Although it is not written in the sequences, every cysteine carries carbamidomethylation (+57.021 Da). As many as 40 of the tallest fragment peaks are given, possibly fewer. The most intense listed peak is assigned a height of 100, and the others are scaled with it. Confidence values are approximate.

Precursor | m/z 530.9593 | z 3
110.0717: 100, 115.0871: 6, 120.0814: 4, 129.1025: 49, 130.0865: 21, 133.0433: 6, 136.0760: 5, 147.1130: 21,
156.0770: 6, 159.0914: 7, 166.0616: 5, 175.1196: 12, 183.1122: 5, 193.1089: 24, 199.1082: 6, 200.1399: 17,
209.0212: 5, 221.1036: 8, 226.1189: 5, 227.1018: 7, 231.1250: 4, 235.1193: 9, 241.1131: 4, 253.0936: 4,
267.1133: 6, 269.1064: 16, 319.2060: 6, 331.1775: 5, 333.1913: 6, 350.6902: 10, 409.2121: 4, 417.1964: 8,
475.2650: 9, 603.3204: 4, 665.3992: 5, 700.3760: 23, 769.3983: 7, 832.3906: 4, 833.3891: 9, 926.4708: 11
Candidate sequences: {"KKPDPVPEPQAAGTR": "99%"}
Modifications: none; Intensity explained: 28%; Observed mass: 1589.856 Da
Explained peaks: 129.10 is b2++; 175.12 is y1; 333.19 is y3; 350.69 is y7++; 409.21 is internal PDPV; 475.27 is y5; 603.32 is y6; 665.40 is b6; 700.38 is y7; 926.47 is y9

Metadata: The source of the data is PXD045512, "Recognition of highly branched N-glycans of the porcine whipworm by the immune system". Organism(s): Trichuris suis. The digesting enzyme was trypsin. MS used: Q Exactive.